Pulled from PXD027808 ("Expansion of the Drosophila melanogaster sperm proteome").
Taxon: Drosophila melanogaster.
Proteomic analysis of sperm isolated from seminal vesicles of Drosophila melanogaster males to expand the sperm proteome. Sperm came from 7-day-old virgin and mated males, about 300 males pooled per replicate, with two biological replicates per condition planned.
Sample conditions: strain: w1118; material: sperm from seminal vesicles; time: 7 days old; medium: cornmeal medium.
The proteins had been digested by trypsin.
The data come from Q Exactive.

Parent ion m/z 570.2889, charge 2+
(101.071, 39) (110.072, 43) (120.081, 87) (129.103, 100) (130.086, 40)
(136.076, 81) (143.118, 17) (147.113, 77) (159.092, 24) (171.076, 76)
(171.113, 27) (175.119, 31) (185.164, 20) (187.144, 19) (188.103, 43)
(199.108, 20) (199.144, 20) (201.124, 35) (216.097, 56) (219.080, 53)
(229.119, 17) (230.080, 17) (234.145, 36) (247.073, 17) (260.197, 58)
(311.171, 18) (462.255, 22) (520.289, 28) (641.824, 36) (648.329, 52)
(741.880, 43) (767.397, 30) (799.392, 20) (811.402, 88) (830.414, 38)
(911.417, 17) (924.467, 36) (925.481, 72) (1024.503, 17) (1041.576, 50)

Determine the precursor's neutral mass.
(m/z − 1.00728) × 2 = 1138.563 Da.

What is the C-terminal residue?
That is lysine (K).

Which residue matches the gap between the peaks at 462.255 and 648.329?
Gap 186.074: tryptophan (W), residue mass 186.079.

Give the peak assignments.
  147.113 y1 +K
  260.197 y2 +I
  462.255 y4 +SD
  648.329 y5 +W
  811.402 y6 +Y
  924.467 y7 +L
  216.097 b2 +NT
  129.103 y1-H2O
  130.086 y1-NH3
  311.171 b3-H2O
  188.103 a2
  136.076 Y immonium
  159.092 W immonium

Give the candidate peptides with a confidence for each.
* NTLYWSDIK (confidence 99%)

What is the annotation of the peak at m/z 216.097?
What appears at m/z 216.097 is b2, namely the first 2 residues (NT), charge 1+.

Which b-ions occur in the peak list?
b2.

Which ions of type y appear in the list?
y1, y2, y4, y5, y6 and y7.